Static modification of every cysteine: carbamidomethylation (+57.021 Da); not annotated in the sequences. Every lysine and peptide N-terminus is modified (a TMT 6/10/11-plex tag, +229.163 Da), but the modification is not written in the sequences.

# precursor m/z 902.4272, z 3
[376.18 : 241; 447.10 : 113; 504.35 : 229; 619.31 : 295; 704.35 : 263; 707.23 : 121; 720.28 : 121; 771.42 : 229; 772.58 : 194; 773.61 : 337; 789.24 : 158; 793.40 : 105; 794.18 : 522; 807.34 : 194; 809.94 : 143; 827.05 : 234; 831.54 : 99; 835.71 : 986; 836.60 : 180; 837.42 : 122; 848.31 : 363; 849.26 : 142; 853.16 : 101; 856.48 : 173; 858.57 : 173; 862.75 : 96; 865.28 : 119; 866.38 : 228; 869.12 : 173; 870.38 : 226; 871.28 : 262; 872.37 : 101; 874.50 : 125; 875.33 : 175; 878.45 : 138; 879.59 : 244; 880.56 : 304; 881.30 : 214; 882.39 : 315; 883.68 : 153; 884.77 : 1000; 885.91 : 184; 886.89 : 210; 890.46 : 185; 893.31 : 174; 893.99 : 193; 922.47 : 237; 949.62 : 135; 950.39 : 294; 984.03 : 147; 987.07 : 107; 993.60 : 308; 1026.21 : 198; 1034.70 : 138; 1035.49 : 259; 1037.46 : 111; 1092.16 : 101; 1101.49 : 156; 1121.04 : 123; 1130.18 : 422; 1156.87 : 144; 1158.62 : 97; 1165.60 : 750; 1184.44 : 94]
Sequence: LM(ox)TIMDSM(ox)NDQELDSTDGAK
Certainty: likely
Not ruled out: LMTIM(ox)DSM(ox)NDQELDSTDGAK [unlikely]; LM(ox)TIM(ox)DSMNDQELDSTDGAK [unlikely]
Too few site-determining ions to place the modification firmly.
Marked peaks for the first candidate: y1 (376.18), y3 (504.35), y4 (619.31), b4 or y11++ (704.35), b10++ (707.23), y5 (720.28), b11++ (771.42), y6 (807.34), b12++ (835.71), y14++ (878.45), y7 or a6 (922.47), b6 (950.39), b15++ (993.60), y8 (1035.49), b7 (1037.46), b17++ (1101.49), b18-H2O++ (1121.04), b18++ (1130.18), b19++ (1165.60), b8 (1184.44)

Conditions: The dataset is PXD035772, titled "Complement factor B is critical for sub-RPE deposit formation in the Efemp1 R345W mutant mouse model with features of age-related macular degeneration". Taxon: Mus musculus. The digest was prepared with trypsin. The fragmentation method was CID, and the measurements were made on Orbitrap Fusion Lumos. Expect fragment mass errors of up to 0.5 m/z.